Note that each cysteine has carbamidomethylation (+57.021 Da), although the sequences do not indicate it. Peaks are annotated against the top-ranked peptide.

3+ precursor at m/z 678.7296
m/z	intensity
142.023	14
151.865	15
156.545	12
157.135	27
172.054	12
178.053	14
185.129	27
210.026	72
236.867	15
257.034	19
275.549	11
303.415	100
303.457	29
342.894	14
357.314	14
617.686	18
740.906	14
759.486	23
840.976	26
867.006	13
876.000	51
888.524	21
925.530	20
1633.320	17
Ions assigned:
876.000: y15^2
157.135: a2
185.129: b2
759.486: y6
888.524: y7
925.530: y16^2
740.906: y12^2
867.006: y15-18^2
Top hit: ALVAAKIDNHIEKELLTR
Probability correct: 90%
Calculated monoisotopic mass: 2033.1633 Da
Mass error: +1.8 ppm
Bonds covered: 5 of 17
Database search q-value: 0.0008
From protein: Protein MAK16 homolog (Dvir\GJ15389, B4MD95)
Organism: Drosophila virilis
Measured neutral mass: 2033.167 Da
Residues whose order the peaks leave open: A1-L2, A4-K6, I7-I11, K13-R18

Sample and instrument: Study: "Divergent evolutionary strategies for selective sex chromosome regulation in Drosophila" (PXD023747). In terms of species, the sample is from Drosophila virilis. Proteolytic enzyme: trypsin. Spectra were recorded on Q Exactive HF using HCD fragmentation.